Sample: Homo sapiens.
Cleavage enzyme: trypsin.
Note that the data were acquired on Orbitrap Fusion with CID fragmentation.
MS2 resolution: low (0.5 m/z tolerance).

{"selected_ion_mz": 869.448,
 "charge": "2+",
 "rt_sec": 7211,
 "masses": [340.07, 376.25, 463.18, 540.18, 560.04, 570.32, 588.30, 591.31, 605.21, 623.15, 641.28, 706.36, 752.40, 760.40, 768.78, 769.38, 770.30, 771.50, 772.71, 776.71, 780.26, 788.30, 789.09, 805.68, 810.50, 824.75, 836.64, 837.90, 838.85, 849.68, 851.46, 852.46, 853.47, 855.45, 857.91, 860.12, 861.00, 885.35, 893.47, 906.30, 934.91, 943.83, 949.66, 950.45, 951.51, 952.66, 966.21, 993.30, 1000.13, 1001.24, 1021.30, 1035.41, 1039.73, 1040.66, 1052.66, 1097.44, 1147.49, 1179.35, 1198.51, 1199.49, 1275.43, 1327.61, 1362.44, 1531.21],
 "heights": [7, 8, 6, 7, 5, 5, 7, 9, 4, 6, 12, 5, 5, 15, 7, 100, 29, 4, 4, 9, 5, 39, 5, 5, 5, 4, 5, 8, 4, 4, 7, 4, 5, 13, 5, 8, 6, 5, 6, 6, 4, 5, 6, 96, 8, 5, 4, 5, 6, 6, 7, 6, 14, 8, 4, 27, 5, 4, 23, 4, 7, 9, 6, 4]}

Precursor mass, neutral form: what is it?
1736.881 Da, obtained as 2 × (m/z − 1.00728).

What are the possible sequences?
  AEPLETFPFDQSK(tmt) - 0.99

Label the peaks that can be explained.
769.38 [y11 2+], 950.45 [y6], 788.30 [b7], 1097.44 [y7], 1198.51 [y8], 760.40 [y11-H2O 2+ or a7], 641.28 [b6], 591.31 [y3], 1327.61 [y9], 376.25 [y1], 951.51 [y6 isotope], 1275.43 [b11], 540.18 [b5], 623.15 [b6-H2O], 463.18 [y2], 1362.44 [b12], 885.35 [b8], 853.47 [y5], 1147.49 [b10], 706.36 [y4], 1199.49 [y8 isotope]

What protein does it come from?
Sulfide:quinone oxidoreductase, mitochondrial (SQOR, Q9Y6N5), residues 397 to 409.

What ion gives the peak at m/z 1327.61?
mz=1327.61; ion=y9; description=the last 9 residues (ETFPFDQSK), charge 1+

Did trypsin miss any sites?
No.